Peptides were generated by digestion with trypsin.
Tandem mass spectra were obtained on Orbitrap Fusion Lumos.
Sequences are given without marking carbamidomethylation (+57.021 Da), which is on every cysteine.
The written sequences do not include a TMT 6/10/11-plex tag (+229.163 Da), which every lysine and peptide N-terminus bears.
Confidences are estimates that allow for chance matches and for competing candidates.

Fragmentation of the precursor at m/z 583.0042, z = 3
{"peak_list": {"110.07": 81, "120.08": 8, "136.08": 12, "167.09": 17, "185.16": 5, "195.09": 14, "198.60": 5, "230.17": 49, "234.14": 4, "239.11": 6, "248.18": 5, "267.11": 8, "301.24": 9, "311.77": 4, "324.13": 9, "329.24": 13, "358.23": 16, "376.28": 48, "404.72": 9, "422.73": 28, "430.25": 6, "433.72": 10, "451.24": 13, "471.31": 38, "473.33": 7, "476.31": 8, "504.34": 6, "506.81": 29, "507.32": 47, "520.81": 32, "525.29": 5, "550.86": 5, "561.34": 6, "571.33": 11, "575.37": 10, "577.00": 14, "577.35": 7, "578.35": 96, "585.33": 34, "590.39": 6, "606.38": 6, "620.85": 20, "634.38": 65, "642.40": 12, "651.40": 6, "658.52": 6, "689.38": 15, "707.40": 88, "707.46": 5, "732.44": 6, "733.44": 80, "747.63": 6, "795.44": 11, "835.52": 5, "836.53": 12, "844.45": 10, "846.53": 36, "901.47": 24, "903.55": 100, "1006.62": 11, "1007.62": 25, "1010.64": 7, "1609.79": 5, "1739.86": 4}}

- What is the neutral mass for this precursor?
  1745.991 Da, which is the difference m/z − 1.00728 multiplied by 3.

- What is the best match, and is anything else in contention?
  QLYVLGHEAMK [0.99]

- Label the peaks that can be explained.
  376.28 y1 | 507.32 y2 | 578.35 y3 | 707.40 y4 | 844.45 y5 | 422.73 y5^2 | 901.47 y6 | 451.24 y6^2 | 358.23 b1 | 471.31 b2 | 634.38 b3 | 733.44 b4 | 846.53 b5 | 903.55 b6 | 520.81 b7^2 | 585.33 b8^2 | 620.85 b9^2 | 689.38 y4-H2O | 606.38 a3 | 577.00 precursor-H2O^3 | 167.09 int(GH-CO) | 195.09 int(GH) | 239.11 int(HE-CO) | 267.11 int(HE) | 324.13 int(GHE) | 110.07 imm. H | 136.08 imm. Y | 230.17 tag ion

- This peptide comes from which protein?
  Ubiquitin-like modifier-activating enzyme 1 (UBA1, A0ABI7WAR7), residues 72 to 82.

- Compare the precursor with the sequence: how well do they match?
  Theory gives m/z 583.0041; the error is then +0.2 ppm.